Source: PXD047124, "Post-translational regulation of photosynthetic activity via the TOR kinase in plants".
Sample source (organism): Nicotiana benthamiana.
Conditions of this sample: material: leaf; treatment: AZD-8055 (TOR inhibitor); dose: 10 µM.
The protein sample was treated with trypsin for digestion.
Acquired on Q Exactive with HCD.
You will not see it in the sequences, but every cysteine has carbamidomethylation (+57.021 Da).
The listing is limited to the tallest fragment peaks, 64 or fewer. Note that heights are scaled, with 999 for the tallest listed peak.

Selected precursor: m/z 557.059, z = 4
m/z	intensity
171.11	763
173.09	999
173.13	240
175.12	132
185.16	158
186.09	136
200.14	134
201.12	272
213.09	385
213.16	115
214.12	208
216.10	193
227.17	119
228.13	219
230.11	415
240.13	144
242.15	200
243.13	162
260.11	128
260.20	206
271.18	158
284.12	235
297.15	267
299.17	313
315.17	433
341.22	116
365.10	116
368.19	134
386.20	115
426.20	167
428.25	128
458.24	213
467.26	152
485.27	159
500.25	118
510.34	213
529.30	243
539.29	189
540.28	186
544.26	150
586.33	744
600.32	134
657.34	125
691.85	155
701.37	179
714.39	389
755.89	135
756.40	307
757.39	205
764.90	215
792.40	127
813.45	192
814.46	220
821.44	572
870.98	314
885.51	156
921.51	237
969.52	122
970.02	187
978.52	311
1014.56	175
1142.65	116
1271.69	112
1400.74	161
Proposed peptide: VAVNTVIQEEKEFLDHIIK
Reliability: high
Modifications: none | Theoretical neutral mass: 2224.2103 Da | Matched intensity: 36% | Bonds covered: 13 of 18 | Precursor neutral mass: 2224.207 Da | Residues whose order the peaks leave open: V1-A2, F13-D15, H16-I17, I18-K19
Assigned peaks: 171.11 = b2; 260.20 = y2; 297.15 = int(VNT-H2O); 315.17 = int(VNT); 341.22 = int(VIQ); 386.20 = int(AVNT); 428.25 = int(NTVI); 467.26 = b5-H2O; 485.27 = b5; 510.34 = y4; 755.89 = y12-H2O 2+; 764.90 = y12 2+; 821.44 = y13 2+; 870.98 = y14 2+; 885.51 = y7; 921.51 = y15 2+; 969.52 = y16-H2O 2+; 970.02 = y16-NH3 2+; 978.52 = y16 2+; 1014.56 = y8; 1142.65 = y9; 1271.69 = y10; 1400.74 = y11